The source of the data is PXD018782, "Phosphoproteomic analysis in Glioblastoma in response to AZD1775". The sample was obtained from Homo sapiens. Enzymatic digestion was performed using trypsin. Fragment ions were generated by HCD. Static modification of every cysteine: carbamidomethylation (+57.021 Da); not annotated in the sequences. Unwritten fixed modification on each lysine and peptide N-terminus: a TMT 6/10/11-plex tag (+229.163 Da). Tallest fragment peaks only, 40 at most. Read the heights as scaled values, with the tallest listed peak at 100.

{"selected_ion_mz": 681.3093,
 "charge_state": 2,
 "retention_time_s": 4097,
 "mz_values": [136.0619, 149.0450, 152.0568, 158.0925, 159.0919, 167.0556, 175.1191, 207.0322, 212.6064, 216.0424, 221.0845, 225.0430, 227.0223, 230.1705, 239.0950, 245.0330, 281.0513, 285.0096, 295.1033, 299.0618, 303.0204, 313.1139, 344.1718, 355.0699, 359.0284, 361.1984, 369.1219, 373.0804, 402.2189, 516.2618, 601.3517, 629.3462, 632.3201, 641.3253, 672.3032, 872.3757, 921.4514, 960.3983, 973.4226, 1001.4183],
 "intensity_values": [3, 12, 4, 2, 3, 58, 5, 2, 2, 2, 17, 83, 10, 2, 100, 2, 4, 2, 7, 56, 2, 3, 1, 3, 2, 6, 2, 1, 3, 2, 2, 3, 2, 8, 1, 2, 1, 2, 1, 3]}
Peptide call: GDNIY[+79.9663]EWR
Reliability: strong
Runners-up: none in contention
Modifications: phosphorylation on Y5; Formula: C55[13C]4H86N14[15N]O20P; Mass error: +1.8 ppm; Explained intensity: 10%; Measured neutral mass: 1360.604 Da; Order not fixed by the main ion series: G1-D2
Ions assigned: y1 = 175.12, y2 = 361.20, y6 = 960.40, b2 = 402.22, b3 = 516.26, b4 = 629.35, b5 = 872.38, b6 = 1001.42, y1-NH3 = 158.09, y2-NH3 = 344.17, a4 = 601.35, a6 = 973.42, prec-H3PO4++ = 632.32, prec-H2O++ = 672.30, immonium W = 159.09, immonium Y(ph) = 216.04, tag ion = 230.17